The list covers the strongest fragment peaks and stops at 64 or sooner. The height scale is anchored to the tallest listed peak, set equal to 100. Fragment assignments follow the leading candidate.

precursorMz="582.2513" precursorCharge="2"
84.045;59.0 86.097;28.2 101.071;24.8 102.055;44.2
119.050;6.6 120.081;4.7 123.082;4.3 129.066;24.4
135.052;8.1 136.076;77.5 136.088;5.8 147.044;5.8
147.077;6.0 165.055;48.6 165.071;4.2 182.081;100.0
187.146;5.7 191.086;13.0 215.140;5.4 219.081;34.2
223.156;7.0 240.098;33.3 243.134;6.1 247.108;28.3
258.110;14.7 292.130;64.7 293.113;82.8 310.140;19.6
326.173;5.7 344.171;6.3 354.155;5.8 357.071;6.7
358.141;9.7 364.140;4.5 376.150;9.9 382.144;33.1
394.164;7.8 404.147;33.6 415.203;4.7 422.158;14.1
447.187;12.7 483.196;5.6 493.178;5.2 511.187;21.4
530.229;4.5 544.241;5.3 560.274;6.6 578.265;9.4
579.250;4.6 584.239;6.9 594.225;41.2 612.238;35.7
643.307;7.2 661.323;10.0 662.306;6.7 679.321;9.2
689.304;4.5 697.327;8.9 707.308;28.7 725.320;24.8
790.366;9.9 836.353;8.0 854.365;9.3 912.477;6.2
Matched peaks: 182.081 -> y1+ +Y; 310.140 -> y2+ +Q; 219.081 -> b2+ +M(+15.99)A; 382.144 -> b3+ +Y; 511.187 -> b4+ +E; 612.238 -> b5+ +T; 725.320 -> b6+ +L; 854.365 -> b7+ +E; 292.130 -> y2-H2O+; 293.113 -> y2-NH3+; 422.158 -> y3-NH3+; 447.187 -> b4-CH4SO+; 493.178 -> b4-H2O+; 594.225 -> b5-H2O+; 661.323 -> b6-CH4SO+; 707.308 -> b6-H2O+; 790.366 -> b7-CH4SO+; 836.353 -> b7-H2O+; 191.086 -> a2+; 483.196 -> a4+; 584.239 -> a5+; 697.327 -> a6+; 187.146 -> internal TL-CO; 215.140 -> internal TL; 240.098 -> internal EQ-H2O; 243.134 -> internal LE; 258.110 -> internal EQ; 376.150 -> internal YET-H2O; 394.164 -> internal YET; 84.045 -> immonium E-H2O; 86.097 -> immonium L/I; 101.071 -> immonium Q; 102.055 -> immonium E; 136.076 -> immonium Y
Sequence: M(+15.99)AYETLEQY
ID confidence: 99%
Next best: none
Molecular formula: C51H74N10O19S; Calculated mass: 1162.4852 Da; Precursor error: +2.4 ppm; Explained intensity: 75%; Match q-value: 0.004; Observed mass: 1162.488 Da; Stretches of unproven order: M1-A2

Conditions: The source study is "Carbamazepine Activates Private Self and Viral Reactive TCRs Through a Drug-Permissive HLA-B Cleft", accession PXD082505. Sample from Homo sapiens. Recorded for this sample: strain: 721.221 B-lymphoblastoid cell line (monoallelic HLA); material: cells; genotype: HLA-B*15:02; treatment: no drug; extract: HLA class I-bound peptides (W6/32 immunoprecipitation, acid elution). No protease step here; the peptides were measured undigested. Acquired on Orbitrap Fusion with HCD.